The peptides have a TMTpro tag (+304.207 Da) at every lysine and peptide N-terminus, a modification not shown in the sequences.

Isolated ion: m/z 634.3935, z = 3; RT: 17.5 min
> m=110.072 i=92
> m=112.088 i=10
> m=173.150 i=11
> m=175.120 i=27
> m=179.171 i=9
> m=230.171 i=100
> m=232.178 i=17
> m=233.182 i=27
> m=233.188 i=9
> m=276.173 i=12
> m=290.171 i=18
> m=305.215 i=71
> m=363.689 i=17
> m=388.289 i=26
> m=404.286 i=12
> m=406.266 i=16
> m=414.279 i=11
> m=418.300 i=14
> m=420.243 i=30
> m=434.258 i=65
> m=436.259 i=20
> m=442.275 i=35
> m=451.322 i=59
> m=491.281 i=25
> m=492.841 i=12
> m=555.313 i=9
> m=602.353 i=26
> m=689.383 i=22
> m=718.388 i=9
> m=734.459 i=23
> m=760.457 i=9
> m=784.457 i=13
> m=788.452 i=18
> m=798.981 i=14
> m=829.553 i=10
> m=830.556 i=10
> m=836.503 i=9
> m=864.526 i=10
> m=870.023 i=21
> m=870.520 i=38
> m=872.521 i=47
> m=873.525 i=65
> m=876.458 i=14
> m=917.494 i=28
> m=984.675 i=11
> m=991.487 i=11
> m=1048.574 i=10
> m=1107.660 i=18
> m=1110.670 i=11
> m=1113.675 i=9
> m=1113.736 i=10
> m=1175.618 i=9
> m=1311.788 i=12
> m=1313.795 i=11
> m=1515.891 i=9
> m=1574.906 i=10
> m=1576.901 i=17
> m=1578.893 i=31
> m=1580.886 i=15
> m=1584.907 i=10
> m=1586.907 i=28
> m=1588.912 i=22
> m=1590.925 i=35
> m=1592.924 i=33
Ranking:
1. EGPTVETKK 0.99
Mods: only the fixed ones
Chemical formula: C66[13C]21H148N14[15N]6O25
Precursor error: +7.1 ppm
Intensity explained: 25%
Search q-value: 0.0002
Source protein: Uncharacterized protein KIAA1143 homolog (Q8K039)
Position in protein: 29-37
Organism: Mus musculus
Ions assigned:
mz,ion
305.215,cleaved tag
434.258,b1
451.322,y1
917.494,b6
491.281,b2
734.459,y8²⁺
689.383,b4
788.452,b5
406.266,a1
492.841,y3²⁺
984.675,y3
760.457,a5

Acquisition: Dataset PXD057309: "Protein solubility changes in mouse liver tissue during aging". organism=Mus musculus. Conditions of this sample: run type: fraction series; material: liver; fraction: 40. Proteins were subjected to digestion with trypsin. Fragmentation: HCD; instrument: Orbitrap Exploris 480.